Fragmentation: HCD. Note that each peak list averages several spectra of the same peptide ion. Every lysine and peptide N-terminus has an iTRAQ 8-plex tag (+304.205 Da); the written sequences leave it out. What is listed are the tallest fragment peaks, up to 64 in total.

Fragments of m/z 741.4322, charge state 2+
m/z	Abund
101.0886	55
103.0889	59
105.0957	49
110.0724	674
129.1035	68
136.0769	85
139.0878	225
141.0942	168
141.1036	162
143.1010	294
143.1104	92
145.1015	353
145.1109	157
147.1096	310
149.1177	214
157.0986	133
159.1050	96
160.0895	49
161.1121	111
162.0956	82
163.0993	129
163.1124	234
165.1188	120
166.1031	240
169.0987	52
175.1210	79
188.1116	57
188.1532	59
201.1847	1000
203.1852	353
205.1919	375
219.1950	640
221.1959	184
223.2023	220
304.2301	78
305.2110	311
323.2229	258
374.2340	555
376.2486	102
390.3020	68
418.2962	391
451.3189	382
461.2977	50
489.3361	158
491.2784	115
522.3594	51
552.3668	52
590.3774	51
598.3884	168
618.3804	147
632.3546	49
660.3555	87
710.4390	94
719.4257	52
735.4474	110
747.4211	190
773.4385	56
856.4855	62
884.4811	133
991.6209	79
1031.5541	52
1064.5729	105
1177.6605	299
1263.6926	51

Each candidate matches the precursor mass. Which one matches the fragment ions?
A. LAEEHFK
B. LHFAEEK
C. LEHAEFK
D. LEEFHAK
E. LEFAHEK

Choice A, LAEEHFK. Looking at matched b and y ions, we get 10 for A, 5 for B, 6 for C, 5 for D and 4 for E.

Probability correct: 99%
Interpreted peaks: imm H (110.0724), tag ion (305.2110), a1 (390.3020), b1 (418.2962), y1 (451.3189), b2 (489.3361), a3 (590.3774), y2 (598.3884), b3 (618.3804), a4 (719.4257), y3 (735.4474), b4 (747.4211), a5 (856.4855), b5 (884.4811), b6 (1031.5541), y6 (1064.5729)